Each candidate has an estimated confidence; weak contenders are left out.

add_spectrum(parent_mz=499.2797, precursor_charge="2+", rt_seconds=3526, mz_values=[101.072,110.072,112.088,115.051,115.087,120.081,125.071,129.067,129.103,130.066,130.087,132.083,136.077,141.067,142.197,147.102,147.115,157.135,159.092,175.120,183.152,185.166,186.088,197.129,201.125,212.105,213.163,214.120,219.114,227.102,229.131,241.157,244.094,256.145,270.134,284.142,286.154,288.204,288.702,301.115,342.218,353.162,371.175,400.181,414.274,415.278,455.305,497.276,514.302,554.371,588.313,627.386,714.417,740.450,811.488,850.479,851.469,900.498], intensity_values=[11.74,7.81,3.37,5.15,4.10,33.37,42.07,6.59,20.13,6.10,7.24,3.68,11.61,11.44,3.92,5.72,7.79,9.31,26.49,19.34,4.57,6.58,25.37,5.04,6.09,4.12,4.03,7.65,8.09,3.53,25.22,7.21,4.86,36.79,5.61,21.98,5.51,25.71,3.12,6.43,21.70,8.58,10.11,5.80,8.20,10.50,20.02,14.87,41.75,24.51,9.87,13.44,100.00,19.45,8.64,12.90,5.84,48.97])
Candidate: PWSIPELR (high, 99%)
Monoisotopic mass: 996.5393 Da
Error: +5.6 ppm
Share of listed intensity explained: 45%
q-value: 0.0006
Measured neutral mass: 996.545 Da
Order taken from the database: P5-E6
Matched peaks: 175.120 y1, 288.204 y2, 514.302 y4, 627.386 y5, 714.417 y6, 900.498 y7, 284.142 b2, 371.175 b3, 497.276 y4-NH3, 353.162 b3-H2O, 256.145 a2, 201.125 internal SI, 227.102 internal PE, 112.088 immonium R-NH3, 159.092 immonium W

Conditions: The sample material stems from Saccharomyces cerevisiae. The sample: material: mitochondria; genotype: wild type; method: Orbitrap Exploris 480, DDA positive mode. Peptides were produced with trypsin as the protease. MS2 fragmentation method: HCD.